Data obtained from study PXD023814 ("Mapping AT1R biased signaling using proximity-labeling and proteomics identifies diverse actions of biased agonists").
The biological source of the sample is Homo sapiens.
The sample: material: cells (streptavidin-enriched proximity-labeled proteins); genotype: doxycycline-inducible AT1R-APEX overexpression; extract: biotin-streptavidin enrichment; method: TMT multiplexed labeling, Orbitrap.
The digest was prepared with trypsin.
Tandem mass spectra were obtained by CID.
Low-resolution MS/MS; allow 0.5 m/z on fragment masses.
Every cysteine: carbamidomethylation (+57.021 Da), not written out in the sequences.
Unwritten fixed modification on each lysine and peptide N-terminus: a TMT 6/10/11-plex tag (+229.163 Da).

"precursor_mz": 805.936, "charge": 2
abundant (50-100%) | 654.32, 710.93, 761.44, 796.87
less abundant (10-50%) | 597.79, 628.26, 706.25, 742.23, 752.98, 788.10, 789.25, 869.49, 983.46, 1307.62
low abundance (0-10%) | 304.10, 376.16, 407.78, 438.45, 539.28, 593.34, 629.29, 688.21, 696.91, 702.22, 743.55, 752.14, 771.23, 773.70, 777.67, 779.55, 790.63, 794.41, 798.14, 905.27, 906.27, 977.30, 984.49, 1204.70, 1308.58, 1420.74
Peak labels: 304.10 y3, 628.26 y6, 742.23 y7, 905.27 y8, 593.34 b3, 706.25 b4, 869.49 b5, 983.46 b6, 1307.62 b9, 1420.74 b10, 688.21 b4-H2O, 796.87 p-H2O++, 629.29 y6 isotope, 906.27 y8 isotope, 984.49 b6 isotope, 1308.58 b9 isotope
Potential peptides:
1) DFTIYNPNLLTA (near certain, 99%)
Modified residues: only the fixed ones | Formula: C72[13C]4H116N15[15N]O22 | Calculated mass: 1609.8555 Da | Cleavages seen: 6 of 11 | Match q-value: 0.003 | Source protein: Vang-like protein 1 (VANGL1, Q8TAA9) | Protein positions: 286-297 | Species: Homo sapiens | Observed mass: 1609.857 Da